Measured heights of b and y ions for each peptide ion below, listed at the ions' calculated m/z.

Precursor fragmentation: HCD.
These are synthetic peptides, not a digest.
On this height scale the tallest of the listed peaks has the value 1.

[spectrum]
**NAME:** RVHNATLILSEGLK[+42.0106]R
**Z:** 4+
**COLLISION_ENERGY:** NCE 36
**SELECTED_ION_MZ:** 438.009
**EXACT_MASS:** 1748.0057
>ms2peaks
175.119   0.350 [y1]
229.658   0.040 [y3 2+]
254.143   0.230 [b4 2+]
258.169   0.030 [y4 2+]
289.662   0.380 [b5 2+]
340.185   0.680 [b6 2+]
345.224   0.410 [y2]
393.236   0.090 [b3]
396.727   0.280 [b7 2+]
458.309   0.170 [y3]
515.330   1.000 [y4]
578.316   0.090 [b5]
644.373   0.320 [y5]
679.363   0.370 [b6]
731.405   0.470 [y6]
747.425   0.030 [y13 2+]
792.448   0.660 [b7]
905.532   0.160 [b8]

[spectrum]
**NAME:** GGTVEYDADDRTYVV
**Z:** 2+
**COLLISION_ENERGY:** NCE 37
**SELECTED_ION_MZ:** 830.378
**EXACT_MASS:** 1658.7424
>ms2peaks
115.050   0.020 [b2]
118.086   0.060 [y1]
216.098   0.780 [b3]
217.155   0.160 [y2]
315.166   0.110 [b4]
444.209   0.040 [b5]
637.367   0.520 [y5]
722.305   0.050 [b13 2+]
752.394   1.000 [y6]
867.421   0.210 [y7]
938.458   0.730 [y8]
1053.485   0.660 [y9]
1179.491   0.060 [b11]
1216.548   0.790 [y10]
1280.539   0.050 [b12]
1345.591   0.610 [y11]
1443.602   0.030 [b13]
1444.659   0.040 [y12]

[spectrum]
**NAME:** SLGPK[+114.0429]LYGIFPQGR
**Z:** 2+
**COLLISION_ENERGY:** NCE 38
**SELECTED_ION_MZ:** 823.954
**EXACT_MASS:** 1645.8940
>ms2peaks
175.119   0.100 [y1]
201.123   0.060 [b2]
232.140   0.070 [y2]
258.145   0.030 [b3]
360.199   0.040 [y3]
457.252   0.450 [y4]
597.336   0.030 [b5]
604.320   0.320 [y5]
695.385   0.100 [y11 2+]
710.420   0.020 [b6]
717.404   0.090 [y6]
774.426   0.620 [y7]
937.489   1.000 [y8]
1050.573   0.670 [y9]
1292.711   0.110 [y10]
1389.764   0.050 [y11]
1446.785   0.080 [y12]

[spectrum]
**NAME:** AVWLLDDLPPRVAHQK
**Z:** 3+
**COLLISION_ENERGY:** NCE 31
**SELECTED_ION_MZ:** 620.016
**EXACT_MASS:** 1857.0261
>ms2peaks
147.113   0.050 [y1]
171.113   0.130 [b2]
275.171   0.090 [y2]
357.192   0.250 [b3]
412.230   0.060 [y3]
418.248   0.010 [y7 2+]
466.775   0.360 [y8 2+]
470.276   0.080 [b4]
483.267   0.010 [y4]
523.317   0.300 [y9 2+]
580.830   0.140 [y10 2+]
583.360   0.010 [b5]
638.344   0.370 [y11 2+]
638.856   0.200 [b11 2+]
694.886   1.000 [y12 2+]
751.428   0.550 [y13 2+]
835.490   0.100 [y7]
844.468   0.470 [y14 2+]
932.542   0.340 [y8]
1045.626   0.050 [y9]
1160.653   0.030 [y10]
1275.680   0.050 [y11]
1276.705   0.050 [b11]
1388.765   0.020 [y12]

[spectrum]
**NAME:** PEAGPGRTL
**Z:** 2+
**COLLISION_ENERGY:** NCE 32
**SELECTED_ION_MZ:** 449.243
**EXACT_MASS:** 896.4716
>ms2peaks
132.102   0.030 [y1]
227.103   0.370 [b2]
272.166   0.030 [y5 2+]
298.140   0.090 [b3]
300.677   0.020 [y6 2+]
333.172   0.010 [b7 2+]
355.161   0.030 [b4]
383.696   0.010 [b8 2+]
446.272   0.030 [y4]
543.325   0.180 [y5]
600.346   0.350 [y6]
671.383   1.000 [y7]
800.426   0.570 [y8]